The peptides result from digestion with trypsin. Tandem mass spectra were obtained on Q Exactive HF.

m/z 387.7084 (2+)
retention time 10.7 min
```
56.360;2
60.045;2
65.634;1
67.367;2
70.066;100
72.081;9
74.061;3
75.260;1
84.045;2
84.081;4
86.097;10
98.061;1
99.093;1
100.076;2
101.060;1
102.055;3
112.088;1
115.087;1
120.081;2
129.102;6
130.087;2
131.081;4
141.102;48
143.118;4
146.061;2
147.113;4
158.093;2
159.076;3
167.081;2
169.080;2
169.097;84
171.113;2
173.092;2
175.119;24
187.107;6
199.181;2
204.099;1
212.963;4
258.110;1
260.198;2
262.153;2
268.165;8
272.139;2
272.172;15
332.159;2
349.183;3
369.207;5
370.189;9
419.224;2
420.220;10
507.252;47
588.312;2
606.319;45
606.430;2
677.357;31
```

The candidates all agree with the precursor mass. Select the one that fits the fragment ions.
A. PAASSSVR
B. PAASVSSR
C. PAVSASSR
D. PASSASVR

Final answer: C, PAVSASSR. Matched fragment ions of the b and y series: 4 for A, 6 for B, 9 for C and 4 for D.

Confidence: 99%
Labelled peaks:
- imm(S), 60.045
- imm(P), 70.066
- imm(V), 72.081
- imm(R-NH3), 112.088
- int(SA-CO), 131.081
- a2+, 141.102
- int(AV-CO), 143.118
- y1-NH3+, 158.093
- int(SA), 159.076
- b2+, 169.097
- int(AV), 171.113
- y1+, 175.119
- int(VS), 187.107
- y2+, 262.153
- b3+, 268.165
- y3-NH3+, 332.159
- y3+, 349.183
- y4+, 420.220
- y5+, 507.252
- y6-H2O+, 588.312
- y6+, 606.319
- y7+, 677.357